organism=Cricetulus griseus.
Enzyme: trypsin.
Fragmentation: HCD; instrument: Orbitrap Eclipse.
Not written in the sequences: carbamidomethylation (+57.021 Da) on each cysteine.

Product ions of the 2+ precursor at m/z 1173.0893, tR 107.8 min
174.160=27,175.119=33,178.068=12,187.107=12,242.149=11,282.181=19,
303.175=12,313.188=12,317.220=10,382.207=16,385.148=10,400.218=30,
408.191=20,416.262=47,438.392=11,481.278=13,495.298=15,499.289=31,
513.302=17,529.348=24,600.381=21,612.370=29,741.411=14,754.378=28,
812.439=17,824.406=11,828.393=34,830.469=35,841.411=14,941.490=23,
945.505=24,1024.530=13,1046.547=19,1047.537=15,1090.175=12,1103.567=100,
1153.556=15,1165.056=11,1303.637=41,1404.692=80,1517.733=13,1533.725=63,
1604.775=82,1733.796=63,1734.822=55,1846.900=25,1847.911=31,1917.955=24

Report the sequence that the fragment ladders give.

The precursor is at m/z 1173.0893, its charge is 2+, and its neutral mass is 2344.164 Da.

The y series goes from the C-terminus, and its starting value is water plus a proton (19.018):
y1 175.119: +156.101 = R
y2 303.175: +128.056 = Q
y3 416.262: +113.087 = L/I
y4 529.348: +113.086 = L/I
y5 600.381: +71.033 = A
y7 830.469: +230.088 = perhaps E + T (order unknown)
y8 945.505: +115.036 = D
y9 1046.547: +101.042 = T
y10 1103.567: +57.020 = G
y12 1303.637: +200.070 = perhaps A + E (order unknown)
y13 1404.692: +101.055 = T
y14 1533.725: +129.033 = E
y15 1604.775: +71.050 = A
y17 1846.900: +242.125 = perhaps E + L/I, or K + N (order unknown)
y18 1917.955: +71.055 = A
MH+ minus the last y ion: 427.22 = a gap of unknown composition

In the b series, reading runs from the N-terminus and begins at a proton (1.007):
b2 187.107: +186.100 = perhaps S + V (order unknown)
b ion 499.289: +312.182 = a gap of unknown composition
b ion 612.370: +113.081 = L/I
b ion 741.411: +129.041 = E
b ion 812.439: +71.028 = A
b ion 941.490: +129.051 = E

b 187.107 plus y 1917.955 differs from the neutral mass plus two protons by 241.12 = a gap of unknown composition

Result: [186.100][241.12]ALEAET[200.070]GTD[230.088]ALLQR, incomplete where a mass is shown. I and L are not distinguished.

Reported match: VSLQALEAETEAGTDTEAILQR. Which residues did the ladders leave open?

The gap of 186.100 is VS, calculated 186.100.
The gap of 241.12 is LQ, calculated 241.143.
The gap of 200.070 is EA, calculated 200.080.
The gap of 230.088 is TE, calculated 230.090.
The peptide's calculated mass is 2344.176 Da.

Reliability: near certain, 99%
Fragment annotation:
  175.119 y1
  187.107 b2
  242.149 internal-LQ
  282.181 b3-H2O
  303.175 y2
  313.188 internal-LQA
  400.218 internal-SLQA
  416.262 y3
  481.278 b5-H2O
  499.289 b5
  529.348 y4
  600.381 y5
  612.370 b6
  741.411 b7
  812.439 b8
  830.469 y7
  941.490 b9
  945.505 y8
  1024.530 b10-H2O
  1046.547 y9
  1103.567 y10
  1153.556 b11-H2O
  1303.637 y12
  1404.692 y13
  1533.725 y14
  1604.775 y15
  1733.796 y16
  1846.900 y17
  1847.911 y17 M+1
  1917.955 y18